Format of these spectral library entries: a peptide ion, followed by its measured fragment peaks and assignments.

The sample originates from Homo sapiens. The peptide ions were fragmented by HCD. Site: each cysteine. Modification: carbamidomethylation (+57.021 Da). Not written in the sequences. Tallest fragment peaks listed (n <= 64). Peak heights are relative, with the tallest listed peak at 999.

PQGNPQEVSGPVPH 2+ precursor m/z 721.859
110.0721 66 imm(H)
115.0874 57
156.0778 180 y1
169.1351 27
198.1252 76 a2
226.1200 384 b2
235.1204 452 y2-H2O
253.1311 999 y2
283.1402 89 b3
284.0107 54
294.9541 58
300.1317 26 QGN internal
305.9929 67
313.0264 173
313.1884 56
337.0245 160
352.1644 70
355.1639 59 PQE internal
369.1900 62 a4
380.1599 56 b4-NH3
397.1852 325 b4
449.2556 24 y4
454.2314 62 PQEV internal
454.9791 19
478.9822 21
496.2082 20
496.9971 26
506.2767 83 y5
508.7540 21
509.9981 51
523.7709 57 y10²⁺
552.2855 29
593.3087 186 y6
607.3718 188
659.3420 168
664.8323 24
690.2810 25
692.3773 106 y7
702.9591 20
704.3534 19
704.8411 20
705.3364 24
713.3533 22
713.8545 28
734.3132 26 b7-NH3
751.3416 56 b7
766.4120 19
794.4078 95
821.4238 56 y8
832.3918 21
850.4097 104 b8
869.4500 30
949.4756 26 y9
994.4651 53 b10
1046.5320 439 y10
1103.5614 102
1155.5583 24
1160.5797 25 y11
1162.5918 67 a12
1173.5710 23 b12-NH3
1174.5586 21
1190.5861 225 b12
1217.6006 230 y12
1356.6216 19
P(correct): 99%